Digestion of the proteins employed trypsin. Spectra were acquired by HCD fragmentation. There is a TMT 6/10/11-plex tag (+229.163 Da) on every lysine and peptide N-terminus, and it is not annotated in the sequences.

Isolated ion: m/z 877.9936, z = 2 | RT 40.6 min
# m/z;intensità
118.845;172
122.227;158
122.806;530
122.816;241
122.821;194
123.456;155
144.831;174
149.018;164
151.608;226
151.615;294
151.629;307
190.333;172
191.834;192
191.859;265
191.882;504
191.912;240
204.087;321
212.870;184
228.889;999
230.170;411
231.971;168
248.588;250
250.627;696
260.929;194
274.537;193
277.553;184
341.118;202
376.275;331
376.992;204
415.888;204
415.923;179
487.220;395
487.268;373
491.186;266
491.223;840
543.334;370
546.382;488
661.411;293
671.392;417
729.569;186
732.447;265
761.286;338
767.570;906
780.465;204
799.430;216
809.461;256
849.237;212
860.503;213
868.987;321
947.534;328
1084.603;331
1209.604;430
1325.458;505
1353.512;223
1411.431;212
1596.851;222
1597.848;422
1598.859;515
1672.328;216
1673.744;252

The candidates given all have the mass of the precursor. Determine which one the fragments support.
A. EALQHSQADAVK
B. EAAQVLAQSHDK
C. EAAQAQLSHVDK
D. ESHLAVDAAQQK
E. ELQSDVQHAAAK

Result: A, EALQHSQADAVK. b and y ions that find a matching peak: 10 for A, 1 for B, 1 for C, 1 for D and 1 for E.

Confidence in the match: 0.99
Marked peaks: y1 376.275 | y3 546.382 | y4 661.411 | y5 732.447 | y6 860.503 | y7 947.534 | y8 1084.603 | b3 543.334 | b4 671.392 | b9 1209.604 | prec-H2O^2 868.987 | cleaved tag 230.170